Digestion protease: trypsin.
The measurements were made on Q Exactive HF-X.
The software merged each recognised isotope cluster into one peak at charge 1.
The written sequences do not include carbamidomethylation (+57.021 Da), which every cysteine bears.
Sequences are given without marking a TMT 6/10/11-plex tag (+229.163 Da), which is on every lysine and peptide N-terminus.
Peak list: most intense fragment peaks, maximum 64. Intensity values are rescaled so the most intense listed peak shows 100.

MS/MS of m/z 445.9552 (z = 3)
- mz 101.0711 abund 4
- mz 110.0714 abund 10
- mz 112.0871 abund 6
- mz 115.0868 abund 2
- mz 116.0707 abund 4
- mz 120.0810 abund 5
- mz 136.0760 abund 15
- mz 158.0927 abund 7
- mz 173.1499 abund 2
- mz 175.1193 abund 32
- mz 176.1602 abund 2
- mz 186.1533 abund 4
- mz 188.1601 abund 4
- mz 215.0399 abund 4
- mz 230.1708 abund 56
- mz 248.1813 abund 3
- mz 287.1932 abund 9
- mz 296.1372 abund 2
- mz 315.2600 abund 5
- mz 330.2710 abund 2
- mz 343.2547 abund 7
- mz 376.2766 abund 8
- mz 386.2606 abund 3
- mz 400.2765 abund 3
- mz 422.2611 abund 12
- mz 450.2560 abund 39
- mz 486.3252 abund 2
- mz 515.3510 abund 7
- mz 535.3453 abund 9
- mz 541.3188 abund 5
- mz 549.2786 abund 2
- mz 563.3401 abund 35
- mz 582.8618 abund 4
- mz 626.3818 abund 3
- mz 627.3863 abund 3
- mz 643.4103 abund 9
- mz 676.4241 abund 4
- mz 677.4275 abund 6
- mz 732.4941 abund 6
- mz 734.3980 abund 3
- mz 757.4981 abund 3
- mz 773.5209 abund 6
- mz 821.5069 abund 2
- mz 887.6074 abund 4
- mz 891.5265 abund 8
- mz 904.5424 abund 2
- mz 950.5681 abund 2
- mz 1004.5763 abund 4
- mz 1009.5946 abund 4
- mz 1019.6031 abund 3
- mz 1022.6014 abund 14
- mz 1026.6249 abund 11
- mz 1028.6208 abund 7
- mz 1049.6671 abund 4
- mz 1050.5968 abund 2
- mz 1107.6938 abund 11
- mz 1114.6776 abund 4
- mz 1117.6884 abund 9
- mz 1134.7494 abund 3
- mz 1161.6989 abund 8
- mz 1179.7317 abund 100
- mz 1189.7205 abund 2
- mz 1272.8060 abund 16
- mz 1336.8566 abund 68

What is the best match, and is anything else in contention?
GYIIQKR (confidence 0.98)

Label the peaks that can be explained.
101.0711,immonium Q
112.0871,immonium R-NH3
136.0760,immonium Y
158.0927,y1-NH3
175.1193,y1
230.1708,intact tag
287.1932,b1
422.2611,a2
450.2560,b2
515.3510,y2-NH3
535.3453,a3
563.3401,b3
643.4103,y3-NH3
676.4241,b4
773.5209,y4
1049.6671,y6

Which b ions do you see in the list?
b1, b2, b3 and b4.